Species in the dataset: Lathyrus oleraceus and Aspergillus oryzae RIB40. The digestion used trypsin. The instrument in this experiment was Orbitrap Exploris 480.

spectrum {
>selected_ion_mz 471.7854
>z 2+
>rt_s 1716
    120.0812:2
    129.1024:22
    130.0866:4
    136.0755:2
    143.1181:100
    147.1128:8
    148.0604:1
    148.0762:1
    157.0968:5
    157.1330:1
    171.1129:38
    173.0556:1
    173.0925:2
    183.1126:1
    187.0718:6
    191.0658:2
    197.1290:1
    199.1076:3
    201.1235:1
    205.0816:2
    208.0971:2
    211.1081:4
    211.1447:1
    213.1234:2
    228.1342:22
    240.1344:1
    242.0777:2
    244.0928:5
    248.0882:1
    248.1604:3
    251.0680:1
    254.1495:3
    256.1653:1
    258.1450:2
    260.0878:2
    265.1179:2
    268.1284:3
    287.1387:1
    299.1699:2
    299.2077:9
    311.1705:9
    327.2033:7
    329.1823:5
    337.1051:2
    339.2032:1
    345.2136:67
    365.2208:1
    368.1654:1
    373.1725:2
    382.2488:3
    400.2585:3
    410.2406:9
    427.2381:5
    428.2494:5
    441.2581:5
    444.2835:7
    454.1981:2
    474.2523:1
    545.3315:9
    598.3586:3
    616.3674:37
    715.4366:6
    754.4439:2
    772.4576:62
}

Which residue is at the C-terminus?
K, that is, lysine.

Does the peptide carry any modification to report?
No modification to report.

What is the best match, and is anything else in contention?
AVGVATVPTK (prob. 0.99)

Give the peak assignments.
147.1128: y1+, 248.1604: y2+, 345.2136: y3+, 444.2835: y4+, 545.3315: y5+, 616.3674: y6+, 715.4366: y7+, 772.4576: y8+, 171.1129: b2+, 228.1342: b3+, 327.2033: b4+, 598.3586: b7+, 129.1024: y1-H2O+, 130.0866: y1-NH3+, 754.4439: y8-H2O+, 143.1181: a2+, 299.2077: a4+, 157.0968: VG internal, 173.0925: AT internal, 183.1126: TV-H2O internal, 197.1290: VP internal, 199.1076: PT internal, 201.1235: TV internal, 256.1653: VGV internal, 329.1823: GVAT internal

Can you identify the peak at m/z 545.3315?
mz=545.3315; ion=y5+; description=the last 5 residues (TVPTK), charge 1+

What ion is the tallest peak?
That's a2+ at m/z 143.1181, in other words the first 2 residues (AV), charge 1+, minus CO.